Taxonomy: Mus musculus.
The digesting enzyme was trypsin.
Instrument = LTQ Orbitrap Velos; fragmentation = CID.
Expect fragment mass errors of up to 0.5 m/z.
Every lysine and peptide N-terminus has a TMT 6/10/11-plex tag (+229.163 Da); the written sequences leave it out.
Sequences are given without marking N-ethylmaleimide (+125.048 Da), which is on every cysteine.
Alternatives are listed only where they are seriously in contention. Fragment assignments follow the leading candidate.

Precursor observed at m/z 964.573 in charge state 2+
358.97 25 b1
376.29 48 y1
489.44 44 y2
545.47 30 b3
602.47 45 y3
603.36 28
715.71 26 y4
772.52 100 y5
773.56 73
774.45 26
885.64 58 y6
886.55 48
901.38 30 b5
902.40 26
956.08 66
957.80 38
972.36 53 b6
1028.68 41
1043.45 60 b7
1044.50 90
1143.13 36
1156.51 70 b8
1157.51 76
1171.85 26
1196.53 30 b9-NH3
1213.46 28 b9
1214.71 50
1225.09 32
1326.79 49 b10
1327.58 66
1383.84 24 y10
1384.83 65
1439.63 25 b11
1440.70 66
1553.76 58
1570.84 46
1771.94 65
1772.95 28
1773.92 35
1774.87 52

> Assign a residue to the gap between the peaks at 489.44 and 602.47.
Gap: 113.03 | Match: leucine or isoleucine (L/I) | Residue mass: 113.08

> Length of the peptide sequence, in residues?
Its length is 13 residues.

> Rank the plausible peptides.
ESVCQAALGLILK
How sure: 99%

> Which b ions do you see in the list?
b1, b3, b5, b6, b7, b8, b9, b10 and b11.

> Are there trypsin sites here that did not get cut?
No missed cleavages.

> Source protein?
Methylcrotonoyl-CoA carboxylase subunit alpha, mitochondrial (Mccc1, Q99MR8), residues 502 to 514.